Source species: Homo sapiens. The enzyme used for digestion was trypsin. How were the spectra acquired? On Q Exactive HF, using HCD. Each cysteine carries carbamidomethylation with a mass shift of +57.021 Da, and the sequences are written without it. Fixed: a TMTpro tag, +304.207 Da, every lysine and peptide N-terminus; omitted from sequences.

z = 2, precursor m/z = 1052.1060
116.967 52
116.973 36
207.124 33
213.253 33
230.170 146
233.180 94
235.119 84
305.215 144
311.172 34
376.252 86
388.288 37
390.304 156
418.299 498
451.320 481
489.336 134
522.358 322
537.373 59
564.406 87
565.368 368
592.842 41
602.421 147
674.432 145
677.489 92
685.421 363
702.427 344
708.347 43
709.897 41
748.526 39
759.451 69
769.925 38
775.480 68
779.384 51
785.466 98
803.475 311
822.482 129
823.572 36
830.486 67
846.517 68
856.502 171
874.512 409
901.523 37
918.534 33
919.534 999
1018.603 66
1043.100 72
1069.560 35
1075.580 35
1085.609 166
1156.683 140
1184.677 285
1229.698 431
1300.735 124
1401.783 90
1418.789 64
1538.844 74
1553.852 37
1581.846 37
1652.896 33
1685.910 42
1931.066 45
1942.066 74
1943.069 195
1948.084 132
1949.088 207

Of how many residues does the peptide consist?
The peptide is 13 residues long.

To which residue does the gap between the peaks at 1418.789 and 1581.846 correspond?
Between the peaks lies a gap of 163.057, matching tyrosine (Y), for which the residue mass is 163.063.

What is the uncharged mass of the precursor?
Mass (neutral) 2102.197 Da, computed as (m/z − 1.00728) × 2.

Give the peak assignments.
207.124 -> PH-CO internal, 235.119 -> PH internal, 305.215 -> whole tag, 311.172 -> PNV internal, 390.304 -> a1, 418.299 -> b1, 451.320 -> y1, 522.358 -> y2, 537.373 -> a2, 565.368 -> b2, 592.842 -> b8++, 674.432 -> a3, 685.421 -> y3, 702.427 -> b3, 708.347 -> PNVPHY internal, 709.897 -> b10++, 769.925 -> y11++, 775.480 -> a4, 785.466 -> b4-H2O, 803.475 -> b4, 822.482 -> y4, 846.517 -> a5, 856.502 -> b5-H2O, 874.512 -> b5, 919.534 -> y5, 1018.603 -> y6, 1043.100 -> precursor-H2O++, 1085.609 -> b7, 1156.683 -> a8, 1184.677 -> b8, 1229.698 -> y8, 1300.735 -> y9, 1401.783 -> y10, 1418.789 -> b10, 1538.844 -> y11, 1553.852 -> a11, 1581.846 -> b11, 1652.896 -> b12, 1685.910 -> y12

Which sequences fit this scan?
LFHTAPNVPHYAK
Match confidence: high, 99%

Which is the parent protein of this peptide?
Methionine aminopeptidase 1 (METAP1, P53582), residues 299 to 311.